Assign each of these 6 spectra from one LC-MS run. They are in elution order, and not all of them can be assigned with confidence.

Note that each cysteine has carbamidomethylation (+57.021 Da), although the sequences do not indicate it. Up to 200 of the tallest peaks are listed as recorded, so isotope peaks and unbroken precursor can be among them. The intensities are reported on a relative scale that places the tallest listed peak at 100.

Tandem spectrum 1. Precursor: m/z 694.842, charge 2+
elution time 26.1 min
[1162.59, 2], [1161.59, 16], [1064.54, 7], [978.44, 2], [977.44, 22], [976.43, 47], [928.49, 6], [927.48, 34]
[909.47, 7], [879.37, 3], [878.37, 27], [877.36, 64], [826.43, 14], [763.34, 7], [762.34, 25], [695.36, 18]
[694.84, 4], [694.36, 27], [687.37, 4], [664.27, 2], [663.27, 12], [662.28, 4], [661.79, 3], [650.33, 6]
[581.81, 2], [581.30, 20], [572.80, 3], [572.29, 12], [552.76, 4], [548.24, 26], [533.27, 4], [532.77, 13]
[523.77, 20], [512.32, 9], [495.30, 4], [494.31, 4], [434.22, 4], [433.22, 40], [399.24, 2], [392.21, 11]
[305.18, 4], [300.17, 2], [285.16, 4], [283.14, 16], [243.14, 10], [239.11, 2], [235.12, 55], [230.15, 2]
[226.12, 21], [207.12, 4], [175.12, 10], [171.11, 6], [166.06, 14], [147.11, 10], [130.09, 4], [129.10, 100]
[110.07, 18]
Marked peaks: b2 (171.11), y1 (175.12), b3 (285.16), int GNK (300.17), int GNKV (399.24), y4 (433.22), y4 M+1 (434.22), b5-H2O (494.31), b5-NH3 (495.30), b5 (512.32), y5 (548.24), y10^2+ (552.76), y6 (663.27), y6 M+1 (664.27), precursor^2+ (694.84), y7 (762.34), y7 M+1 (763.34), y8 (877.36), y8 M+1 (878.37), y8 M+2 (879.37), y9 (976.43), y9 M+1 (977.44), y9 M+2 (978.44)
Assignment: IGNKVDVDDGNSR
Estimated confidence: high
Alternative assignments: -
Matched intensity: 40% | Backbone bonds with an ion: 9 of 12 | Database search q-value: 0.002 | Species: Arabidopsis thaliana | Stretches of unproven order: I1-G2, G10-S12

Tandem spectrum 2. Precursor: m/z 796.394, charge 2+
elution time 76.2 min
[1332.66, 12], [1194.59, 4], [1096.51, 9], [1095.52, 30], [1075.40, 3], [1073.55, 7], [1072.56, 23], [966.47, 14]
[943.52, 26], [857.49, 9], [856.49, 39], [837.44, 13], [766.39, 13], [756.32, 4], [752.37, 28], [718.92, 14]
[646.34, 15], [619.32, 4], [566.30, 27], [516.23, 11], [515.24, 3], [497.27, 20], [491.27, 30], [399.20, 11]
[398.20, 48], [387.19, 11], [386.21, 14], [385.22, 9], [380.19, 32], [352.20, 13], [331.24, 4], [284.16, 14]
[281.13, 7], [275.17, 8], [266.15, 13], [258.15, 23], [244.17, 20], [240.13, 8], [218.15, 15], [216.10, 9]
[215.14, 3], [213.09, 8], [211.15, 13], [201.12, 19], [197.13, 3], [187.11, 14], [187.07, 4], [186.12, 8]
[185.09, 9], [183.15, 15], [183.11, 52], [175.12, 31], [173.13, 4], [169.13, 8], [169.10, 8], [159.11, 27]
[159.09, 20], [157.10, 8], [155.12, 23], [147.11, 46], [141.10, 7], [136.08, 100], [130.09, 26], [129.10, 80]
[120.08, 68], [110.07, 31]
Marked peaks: Imm-F (120.08), y1-H2O (129.10), y1-NH3 (130.09), y1 (147.11), a2 (155.12), b2 (183.11), y2-NH3 (201.12), y2 (218.15), b3-H2O (266.15), b3 (284.16), y3 (331.24), b4-H2O (380.19), b4 (398.20), y4 (491.27), b5 (497.27), y5 (619.32), y6 (766.39), y7 (837.44), y8 (966.47), y9 (1095.52), y10 (1194.59)
Assignment: [Delta:H(2)C(2)]-VGTNVEEAFQCIAK
Estimated confidence: fairly high
Alternative assignments: -
Matched intensity: 45% | Backbone bonds with an ion: 12 of 13 | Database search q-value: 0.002 | Species: Arabidopsis thaliana | Stretches of unproven order: V1-G2

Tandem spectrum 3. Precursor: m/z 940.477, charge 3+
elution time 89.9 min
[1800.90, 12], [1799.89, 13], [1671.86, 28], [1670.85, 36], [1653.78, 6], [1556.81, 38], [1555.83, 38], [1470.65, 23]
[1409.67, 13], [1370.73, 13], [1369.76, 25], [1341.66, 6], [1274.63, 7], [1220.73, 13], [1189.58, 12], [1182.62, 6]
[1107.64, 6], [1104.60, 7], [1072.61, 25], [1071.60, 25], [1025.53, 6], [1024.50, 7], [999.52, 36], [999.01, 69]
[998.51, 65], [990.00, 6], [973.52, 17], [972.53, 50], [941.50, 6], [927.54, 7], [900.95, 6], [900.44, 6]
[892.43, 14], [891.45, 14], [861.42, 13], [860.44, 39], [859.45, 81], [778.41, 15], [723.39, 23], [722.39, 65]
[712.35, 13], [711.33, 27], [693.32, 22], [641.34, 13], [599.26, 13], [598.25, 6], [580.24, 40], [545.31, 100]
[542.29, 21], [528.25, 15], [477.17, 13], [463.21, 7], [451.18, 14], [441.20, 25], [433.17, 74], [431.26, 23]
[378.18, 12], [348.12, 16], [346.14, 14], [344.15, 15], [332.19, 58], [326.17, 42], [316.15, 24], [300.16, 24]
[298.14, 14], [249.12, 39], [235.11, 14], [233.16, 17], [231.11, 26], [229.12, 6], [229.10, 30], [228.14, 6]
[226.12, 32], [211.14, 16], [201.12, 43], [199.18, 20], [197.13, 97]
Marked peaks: int PV (197.13), b2 (201.12), int IP (211.14), int QV (228.14), int VE (229.12), int FT-H2O (231.11), int FT (249.12), b3-H2O (298.14), int EGL (300.16), b3 (316.15), int PVE (326.17), y3 (332.19), int VEN[Deamidated] (344.15), y4 (431.26), int PVEN[Deamidated] (441.20), int SDFT (451.18), b4 (463.21), y5-NH3 (542.29), b6-H2O (693.32), b6 (711.33), y6 (722.39), y6 M+1 (723.39), y14^2+ (778.41), y7 (859.45), y16-H2O^2+ (891.45), y16^2+ (900.44), y8 (972.53), y8 M+1 (973.52), y18-NH3^2+ (990.00), y18^2+ (998.51), y18^2+ M+1 (999.01), y18^2+ M+2 (999.52), y9 (1071.60), y9 M+1 (1072.61), y10-NH3 (1182.62), y12 (1369.76), y14 (1555.83), y15 (1670.85), y15 M+1 (1671.86), y16 (1799.89), y16 M+1 (1800.90)
Assignment: ISDFTFIPVEN[Deamidated]GEGLQVLHYQVGQK
Estimated confidence: high
Alternative assignments: -
Matched intensity: 64% | Backbone bonds with an ion: 15 of 24 | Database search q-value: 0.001 | Species: Arabidopsis thaliana | Stretches of unproven order: I1-S2, T5-F6, P8-V9, G12-E13, G14-Q16, Y20-Q21, G23-K25

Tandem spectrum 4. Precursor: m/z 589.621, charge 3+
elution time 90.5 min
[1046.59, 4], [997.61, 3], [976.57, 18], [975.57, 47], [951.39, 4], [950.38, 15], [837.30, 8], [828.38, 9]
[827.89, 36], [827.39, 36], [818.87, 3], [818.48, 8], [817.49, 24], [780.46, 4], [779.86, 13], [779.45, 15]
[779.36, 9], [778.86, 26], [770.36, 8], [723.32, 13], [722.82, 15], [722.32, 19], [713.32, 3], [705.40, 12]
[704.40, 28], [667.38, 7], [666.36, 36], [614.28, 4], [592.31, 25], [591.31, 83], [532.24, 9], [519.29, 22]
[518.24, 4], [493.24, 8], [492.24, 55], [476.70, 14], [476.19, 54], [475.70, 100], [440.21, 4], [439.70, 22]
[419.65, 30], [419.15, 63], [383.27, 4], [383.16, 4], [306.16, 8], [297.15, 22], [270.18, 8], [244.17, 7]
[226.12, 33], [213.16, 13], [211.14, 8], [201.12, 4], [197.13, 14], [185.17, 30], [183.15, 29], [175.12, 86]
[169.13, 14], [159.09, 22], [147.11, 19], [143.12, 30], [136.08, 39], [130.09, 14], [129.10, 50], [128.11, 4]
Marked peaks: Imm-W (159.09), y1 (175.12), a2 (183.15), int IV-CO (185.17), int LS (201.12), b2 (211.14), int IV (213.16), y2 (306.16), y3 (492.24), y4 (591.31), y4 M+1 (592.31), y9^2+ (614.28), y5 (704.40), y5 M+1 (705.40), y11-H2O^2+ (713.32), y11^2+ (722.32), y11^2+ M+1 (722.82), y11^2+ M+2 (723.32), y12-NH3^2+ (770.36), y12^2+ (778.86), y6 (817.49), y13-NH3^2+ (818.87), y13^2+ (827.39), y13^2+ M+1 (827.89), y13^2+ M+2 (828.38), b8 (950.38), b8 M+1 (951.39)
Assignment: IPLSEQEDLIVWMR plus a calcium ion in place of two protons (+37.947 Da), site not determined
Estimated confidence: fairly high
Alternative assignments: -

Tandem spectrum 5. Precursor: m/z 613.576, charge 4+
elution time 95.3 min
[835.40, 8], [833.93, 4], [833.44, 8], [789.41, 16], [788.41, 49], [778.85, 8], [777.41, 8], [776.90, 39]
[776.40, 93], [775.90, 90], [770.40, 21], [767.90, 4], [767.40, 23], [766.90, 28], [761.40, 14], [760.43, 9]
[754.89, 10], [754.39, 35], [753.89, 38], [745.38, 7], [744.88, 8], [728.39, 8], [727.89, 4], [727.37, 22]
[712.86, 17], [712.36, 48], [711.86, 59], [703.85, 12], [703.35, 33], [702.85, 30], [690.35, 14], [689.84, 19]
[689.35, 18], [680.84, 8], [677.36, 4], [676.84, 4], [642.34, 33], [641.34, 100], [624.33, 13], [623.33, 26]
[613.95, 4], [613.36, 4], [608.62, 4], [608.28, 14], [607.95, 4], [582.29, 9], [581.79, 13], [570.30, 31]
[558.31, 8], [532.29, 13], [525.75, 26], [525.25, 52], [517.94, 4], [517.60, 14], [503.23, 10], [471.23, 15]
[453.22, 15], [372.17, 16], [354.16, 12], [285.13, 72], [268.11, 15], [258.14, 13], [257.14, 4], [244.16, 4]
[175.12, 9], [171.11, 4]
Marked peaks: int VA (171.11), a2 (257.14), y2-H2O (258.14), b2 (285.13), b3-H2O (354.16), b3 (372.17), b4-H2O (453.22), b4 (471.23), b5 (570.30), b6-H2O (623.33), b6-H2O M+1 (624.33), b6 (641.34), b6 M+1 (642.34), y13^2+ (727.37), y14-H2O^2+ (766.90), y14-H2O^2+ M+1 (767.40), y14-H2O^2+ M+2 (767.90), b7-H2O (770.40), y14^2+ (775.90), y14^2+ M+1 (776.40), y14^2+ M+2 (776.90), y14^2+ M+3 (777.41), b7 (788.41), b7 M+1 (789.41)
Assignment: FHSVVAFLPTVSTVLSPEIIEK, carrying a calcium ion in place of two protons (+37.947 Da) at an undetermined site
Estimated confidence: low
Alternative assignments: -

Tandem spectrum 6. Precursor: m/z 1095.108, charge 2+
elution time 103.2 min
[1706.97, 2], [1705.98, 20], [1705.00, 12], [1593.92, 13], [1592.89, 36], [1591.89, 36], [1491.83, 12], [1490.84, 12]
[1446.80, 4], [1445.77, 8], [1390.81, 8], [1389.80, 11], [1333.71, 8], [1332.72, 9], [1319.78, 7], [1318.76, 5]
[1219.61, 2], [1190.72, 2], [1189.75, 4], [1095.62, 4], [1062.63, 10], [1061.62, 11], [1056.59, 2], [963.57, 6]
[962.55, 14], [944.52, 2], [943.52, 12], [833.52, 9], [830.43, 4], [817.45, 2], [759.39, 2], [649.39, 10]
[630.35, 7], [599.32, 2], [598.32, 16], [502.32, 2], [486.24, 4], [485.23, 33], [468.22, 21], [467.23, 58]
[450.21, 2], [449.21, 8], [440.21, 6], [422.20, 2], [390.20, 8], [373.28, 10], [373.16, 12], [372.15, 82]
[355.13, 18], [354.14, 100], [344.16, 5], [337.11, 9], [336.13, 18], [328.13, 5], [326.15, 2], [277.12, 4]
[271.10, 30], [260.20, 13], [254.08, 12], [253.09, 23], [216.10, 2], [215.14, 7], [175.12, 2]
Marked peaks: int TL (215.14), int NT (216.10), b2-H2O (253.09), b2-NH3 (254.08), y2 (260.20), b2 (271.10), int FE (277.12), a3 (344.16), b3-H2O (354.14), b3 (372.15), b3 M+1 (373.16), y3 (373.28), int LFE (390.20), b4-H2O (467.23), b4 (485.23), b4 M+1 (486.24), y4 (502.32), b5 (598.32), b5 M+1 (599.32), y5 (649.39), y7 (833.52), y8 (962.55), y9 (1061.62), y11 (1318.76), y12 (1389.80), y12 M+1 (1390.81), y13 (1490.84), y14 (1591.89), y14 M+1 (1592.89)
Assignment: [Acetyl]-NNTLITTAEKVEALFELIK
Estimated confidence: fairly high
Alternative assignments: -
Matched intensity: 70% | Backbone bonds with an ion: 14 of 18 | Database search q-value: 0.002 | Stretches of unproven order: N1-N2, E9-K10, A13-L14, I18-K19

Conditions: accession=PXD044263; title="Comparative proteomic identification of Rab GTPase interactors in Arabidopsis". The sample under study is from Arabidopsis thaliana. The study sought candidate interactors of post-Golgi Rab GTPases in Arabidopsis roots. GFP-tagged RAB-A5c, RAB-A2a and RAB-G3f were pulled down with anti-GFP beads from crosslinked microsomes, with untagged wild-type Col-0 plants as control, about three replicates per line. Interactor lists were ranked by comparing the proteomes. The proteins had been digested by trypsin. Spectra were acquired on Q Exactive.